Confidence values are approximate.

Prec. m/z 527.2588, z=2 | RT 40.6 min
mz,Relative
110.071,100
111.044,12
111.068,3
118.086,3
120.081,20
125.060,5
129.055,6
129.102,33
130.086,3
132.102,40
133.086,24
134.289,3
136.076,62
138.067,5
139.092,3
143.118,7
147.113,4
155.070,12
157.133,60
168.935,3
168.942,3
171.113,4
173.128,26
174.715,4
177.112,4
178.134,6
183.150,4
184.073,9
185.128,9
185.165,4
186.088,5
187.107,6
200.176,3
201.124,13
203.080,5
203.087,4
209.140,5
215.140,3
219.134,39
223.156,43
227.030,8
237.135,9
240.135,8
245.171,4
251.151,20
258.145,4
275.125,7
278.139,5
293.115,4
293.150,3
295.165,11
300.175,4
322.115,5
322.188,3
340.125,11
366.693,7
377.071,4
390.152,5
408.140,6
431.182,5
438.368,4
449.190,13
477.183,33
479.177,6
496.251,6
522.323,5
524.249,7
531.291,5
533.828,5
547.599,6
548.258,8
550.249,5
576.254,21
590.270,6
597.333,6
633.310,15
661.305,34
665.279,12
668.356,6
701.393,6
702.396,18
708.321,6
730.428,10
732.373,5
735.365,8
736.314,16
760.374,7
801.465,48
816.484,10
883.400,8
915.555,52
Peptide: KEYEDAVSI (99%)
Modifications: none
Calculated monoisotopic mass: 1052.5026 Da
Precursor mass error: +0.4 ppm
Backbone bonds with an ion: 7 of 8
Source protein: Calcium-transporting ATPase type 2C member 2 (ATP2C2, O75185)
Residues: 129-137
Species: Homo sapiens
Stretches of unproven order: K1-E2
Marked peaks: y1+ 132.102 | imm. Y 136.076 | y2-H2O+ 201.124 | y2+ 219.134 | b2-H2O+ 240.135 | b2+ 258.145 | b4+ 550.249 | y6+ 633.310 | b5+ 665.279 | a6+ 708.321 | b6+ 736.314

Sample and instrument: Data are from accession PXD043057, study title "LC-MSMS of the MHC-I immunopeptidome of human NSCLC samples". The sample comes from Homo sapiens. Sample details: material: lung tumor tissue; clinical group: non-small cell lung carcinoma; extract: MHC class I immunoprecipitation (W6/32), eluted peptides. Protease digestion: not performed. What were the spectra measured on? orbitrap.